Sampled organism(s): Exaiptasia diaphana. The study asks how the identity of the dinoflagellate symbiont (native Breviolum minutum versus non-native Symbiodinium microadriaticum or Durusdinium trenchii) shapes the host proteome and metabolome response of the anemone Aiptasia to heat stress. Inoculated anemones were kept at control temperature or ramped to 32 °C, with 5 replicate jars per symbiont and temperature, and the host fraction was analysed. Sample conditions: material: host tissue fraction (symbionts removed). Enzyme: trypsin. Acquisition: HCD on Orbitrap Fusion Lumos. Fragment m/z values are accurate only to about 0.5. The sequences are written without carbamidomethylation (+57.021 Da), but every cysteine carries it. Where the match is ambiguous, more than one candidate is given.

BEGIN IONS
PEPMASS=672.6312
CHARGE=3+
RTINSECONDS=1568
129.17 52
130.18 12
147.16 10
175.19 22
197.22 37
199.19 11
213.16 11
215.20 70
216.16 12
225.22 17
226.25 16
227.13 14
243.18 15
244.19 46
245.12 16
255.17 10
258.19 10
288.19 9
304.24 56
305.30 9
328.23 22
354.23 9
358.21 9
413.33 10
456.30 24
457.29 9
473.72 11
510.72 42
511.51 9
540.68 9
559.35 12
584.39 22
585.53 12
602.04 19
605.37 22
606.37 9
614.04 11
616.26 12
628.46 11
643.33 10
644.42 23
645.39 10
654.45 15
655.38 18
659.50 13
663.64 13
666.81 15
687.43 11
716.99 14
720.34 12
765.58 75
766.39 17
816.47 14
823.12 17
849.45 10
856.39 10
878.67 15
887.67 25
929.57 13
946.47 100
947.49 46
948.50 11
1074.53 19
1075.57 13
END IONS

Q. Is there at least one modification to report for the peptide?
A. None to report.

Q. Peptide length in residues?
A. 16 residues in total.

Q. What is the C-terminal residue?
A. That is arginine (R).

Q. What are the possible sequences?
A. {"EIEDPDDKKPEDWDER": "confident"}

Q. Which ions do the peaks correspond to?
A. 175.19 [y1]; 304.24 [y2]; 605.37 [y4]; 720.34 [y5]; 849.45 [y6]; 946.47 [y7]; 1074.53 [y8]; 602.04 [y9++]; 659.50 [y10++]; 716.99 [y11++]; 765.58 [y12++]; 510.72 [y12+++]; 823.12 [y13++]; 887.67 [y14++]; 243.18 [b2]; 244.19 [b4++]; 225.22 [b2-H2O]; 354.23 [b3-H2O]; 215.20 [a2]; 584.39 [b5 or b10++]; 666.81 [prec-H2O+++]; 606.37 [y4 isotope]; 947.49 [y7 isotope]; 1075.57 [y8 isotope]

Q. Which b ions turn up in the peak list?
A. b2 and b4.

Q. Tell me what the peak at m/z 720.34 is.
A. The m/z 720.34 peak is y5, meaning the last 5 residues (DWDER), charge 1+.

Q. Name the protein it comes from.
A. Calnexin (A0A913YSJ0), residues 289 to 304.